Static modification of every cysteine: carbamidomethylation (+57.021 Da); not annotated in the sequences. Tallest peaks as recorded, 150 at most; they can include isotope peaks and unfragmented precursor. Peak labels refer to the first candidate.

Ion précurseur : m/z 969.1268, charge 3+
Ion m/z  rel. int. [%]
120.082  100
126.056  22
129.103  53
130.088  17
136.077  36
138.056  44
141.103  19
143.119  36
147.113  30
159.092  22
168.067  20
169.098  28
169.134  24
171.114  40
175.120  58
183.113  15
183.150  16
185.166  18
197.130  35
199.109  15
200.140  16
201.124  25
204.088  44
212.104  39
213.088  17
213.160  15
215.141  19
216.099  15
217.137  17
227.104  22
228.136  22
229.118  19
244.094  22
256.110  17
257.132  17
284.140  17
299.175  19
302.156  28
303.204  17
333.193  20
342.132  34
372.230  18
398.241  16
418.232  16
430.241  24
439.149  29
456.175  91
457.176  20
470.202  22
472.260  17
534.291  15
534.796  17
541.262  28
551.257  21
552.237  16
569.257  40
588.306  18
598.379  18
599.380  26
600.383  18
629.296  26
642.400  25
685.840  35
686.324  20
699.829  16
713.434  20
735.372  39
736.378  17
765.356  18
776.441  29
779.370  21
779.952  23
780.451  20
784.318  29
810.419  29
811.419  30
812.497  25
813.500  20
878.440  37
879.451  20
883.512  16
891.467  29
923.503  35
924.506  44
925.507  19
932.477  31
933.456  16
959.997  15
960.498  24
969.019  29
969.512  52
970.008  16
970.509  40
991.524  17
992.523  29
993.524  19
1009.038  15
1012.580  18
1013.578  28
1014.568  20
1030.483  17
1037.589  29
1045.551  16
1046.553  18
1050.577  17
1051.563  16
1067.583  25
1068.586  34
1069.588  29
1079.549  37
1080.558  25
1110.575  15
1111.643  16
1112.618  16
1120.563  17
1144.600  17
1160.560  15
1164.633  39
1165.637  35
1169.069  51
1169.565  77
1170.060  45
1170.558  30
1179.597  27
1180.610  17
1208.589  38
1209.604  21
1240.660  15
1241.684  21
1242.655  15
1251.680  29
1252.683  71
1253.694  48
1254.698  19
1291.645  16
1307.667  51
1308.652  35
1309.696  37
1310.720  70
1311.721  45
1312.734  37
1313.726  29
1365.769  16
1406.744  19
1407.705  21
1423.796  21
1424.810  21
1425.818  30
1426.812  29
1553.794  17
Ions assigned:
* 147.113 = y1 +K
* 372.230 = y3 +KD[Dehydrated]
* 588.306 = y5 +TD
* 735.372 = y6 +F
* 891.467 = y8 +GV
* 992.523 = y9 +T
* 1079.549 = y10 +S
* 1208.589 = y11 +E
* 1307.667 = y12 +V
* 1406.744 = y13 +V
* 1553.794 = y14 +F
* 1120.563 = y21²⁺
* 1169.069 = y22²⁺ +P
* 212.104 = b2 +NP
* 456.175 = b4 +ED
* 569.257 = b5 +I
* 129.103 = y1-H2O
* 130.088 = y1-NH3
* 227.104 = y2-NH3
* 1160.560 = y22-NH3²⁺
* 439.149 = b4-NH3
* 551.257 = b5-H2O
* 552.237 = b5-NH3
* 244.094 = int. GAD
* 342.132 = int. PED
* 120.082 = imm(F)
* 159.092 = imm(W)
* 457.176 = b4 isotope
* 736.378 = y6 isotope
* 993.524 = y9 isotope
* 1080.558 = y10 isotope
* 1169.565 = y22²⁺ isotope
* 1170.060 = y22²⁺ 2nd isotope
* 1170.558 = y22²⁺ 3rd isotope
ID: NPEDIPWGEAGADFVVESTGVFTDKD[Dehydrated]K
Posterior probability: 80%
Other contenders: NPEDIPWGEAGADFVVESTGVFTD[Dehydrated]KDK 5%

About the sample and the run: Organism(s): Arabidopsis thaliana. The digest was prepared with trypsin. Measurements were performed with Q Exactive as the instrument.